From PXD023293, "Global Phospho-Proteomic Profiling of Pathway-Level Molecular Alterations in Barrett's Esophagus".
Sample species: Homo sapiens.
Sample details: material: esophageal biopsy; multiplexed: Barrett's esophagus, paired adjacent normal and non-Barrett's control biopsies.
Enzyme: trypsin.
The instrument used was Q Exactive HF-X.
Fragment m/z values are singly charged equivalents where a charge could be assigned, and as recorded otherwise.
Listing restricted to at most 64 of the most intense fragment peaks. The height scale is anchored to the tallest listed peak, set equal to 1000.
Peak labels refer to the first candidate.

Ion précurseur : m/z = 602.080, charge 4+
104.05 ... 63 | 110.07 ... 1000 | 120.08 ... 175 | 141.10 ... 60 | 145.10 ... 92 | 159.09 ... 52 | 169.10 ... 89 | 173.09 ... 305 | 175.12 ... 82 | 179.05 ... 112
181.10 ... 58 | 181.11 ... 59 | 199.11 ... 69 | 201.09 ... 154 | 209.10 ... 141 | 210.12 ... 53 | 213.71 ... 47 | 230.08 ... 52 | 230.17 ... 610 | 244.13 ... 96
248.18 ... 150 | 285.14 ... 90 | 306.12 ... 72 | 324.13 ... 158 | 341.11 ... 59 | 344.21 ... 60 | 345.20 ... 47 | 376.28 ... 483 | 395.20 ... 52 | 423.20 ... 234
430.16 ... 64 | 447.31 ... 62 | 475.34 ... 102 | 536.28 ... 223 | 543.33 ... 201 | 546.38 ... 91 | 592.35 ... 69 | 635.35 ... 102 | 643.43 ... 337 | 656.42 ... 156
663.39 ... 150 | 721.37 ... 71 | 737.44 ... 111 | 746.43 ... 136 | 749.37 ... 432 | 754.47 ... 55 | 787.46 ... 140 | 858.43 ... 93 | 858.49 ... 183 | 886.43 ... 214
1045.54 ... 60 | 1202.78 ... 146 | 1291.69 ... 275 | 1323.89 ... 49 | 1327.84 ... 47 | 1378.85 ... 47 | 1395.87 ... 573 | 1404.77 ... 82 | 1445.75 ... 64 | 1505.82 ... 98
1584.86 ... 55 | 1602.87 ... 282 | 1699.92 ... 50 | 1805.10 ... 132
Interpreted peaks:
| m/z | ion |
|---|---|
| 376.28 | y1 +K[+229.1629] |
| 737.44 | y4 +PYT |
| 1291.69 | y9 |
| 1404.77 | y10 +L |
| 1505.82 | y11 +T |
| 1602.87 | y12 +P |
| 1699.92 | y13 +P |
| 209.10 | b2 +HA |
| 324.13 | b3 +D |
| 423.20 | b4 +V |
| 536.28 | b5 +I |
| 635.35 | b6 +V |
| 1584.86 | y12-H2O |
| 306.12 | b3-H2O |
| 181.11 | a2 |
| 395.20 | a4 |
| 110.07 | imm(H) |
| 230.17 | tag ion |
Top candidate: HADVIVAPPTLPGRDEPYTK[+229.1629] (confidence 99%)
PTMs: a TMT 6/10/11-plex tag on K20; Theoretical neutral mass: 2404.2953 Da; Intensity explained: 42%; Bonds covered: 12 of 19; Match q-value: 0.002; Protein: Calcium-activated chloride channel regulator 4 (CLCA4, Q14CN2); Taxon: Homo sapiens; Precursor neutral mass: 2404.291 Da; Order not shown by the fragments: H1-A2, P12-E16, P17-T19